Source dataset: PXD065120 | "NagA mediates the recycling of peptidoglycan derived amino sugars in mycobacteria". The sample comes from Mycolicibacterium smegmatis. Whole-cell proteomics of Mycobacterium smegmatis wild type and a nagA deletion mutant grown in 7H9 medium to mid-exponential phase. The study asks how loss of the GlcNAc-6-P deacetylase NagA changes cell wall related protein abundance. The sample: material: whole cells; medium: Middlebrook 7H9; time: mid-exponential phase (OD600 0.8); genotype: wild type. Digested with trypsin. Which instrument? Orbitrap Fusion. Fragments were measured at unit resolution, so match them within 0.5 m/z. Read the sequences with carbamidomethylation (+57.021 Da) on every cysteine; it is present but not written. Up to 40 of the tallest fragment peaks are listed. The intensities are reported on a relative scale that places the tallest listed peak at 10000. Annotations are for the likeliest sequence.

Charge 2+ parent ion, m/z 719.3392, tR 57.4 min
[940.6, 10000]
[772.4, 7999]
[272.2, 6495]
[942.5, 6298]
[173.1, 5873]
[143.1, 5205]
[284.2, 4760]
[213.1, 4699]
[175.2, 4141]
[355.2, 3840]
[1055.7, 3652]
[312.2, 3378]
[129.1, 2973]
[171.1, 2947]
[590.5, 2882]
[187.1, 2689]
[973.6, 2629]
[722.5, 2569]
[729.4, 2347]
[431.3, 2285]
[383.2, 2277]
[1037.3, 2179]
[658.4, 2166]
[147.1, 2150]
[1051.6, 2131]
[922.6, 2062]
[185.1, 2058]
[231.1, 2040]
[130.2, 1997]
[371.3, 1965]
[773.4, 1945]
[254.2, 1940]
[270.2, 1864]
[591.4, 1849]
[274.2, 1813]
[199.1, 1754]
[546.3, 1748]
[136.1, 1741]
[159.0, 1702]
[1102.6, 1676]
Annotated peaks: 175.2: y1, 274.2: y2, 722.5: y6, 922.6: y8, 171.1: b2, 272.2: b3, 355.2: y3-H2O, 254.2: b3-H2O, 383.2: b4-H2O, 143.1: a2
Candidate peptides: {"GLTEDEAMAM(ox)VVR": "90%", "GLTEDEAM(ox)AMVVR": "10%"}
Positional isomers that this scan does not fully resolve.
Modifications: oxidation on M10; Error: -0.1 ppm; Backbone bonds with an ion: 6 of 12; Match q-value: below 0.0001; Source protein: FeS assembly protein SufB (sufB, A0QWZ9); Location: 434-446; Species: Mycolicibacterium smegmatis; Stretches of unproven order: G1-L2, E4-D5, E6-A7, M8-V11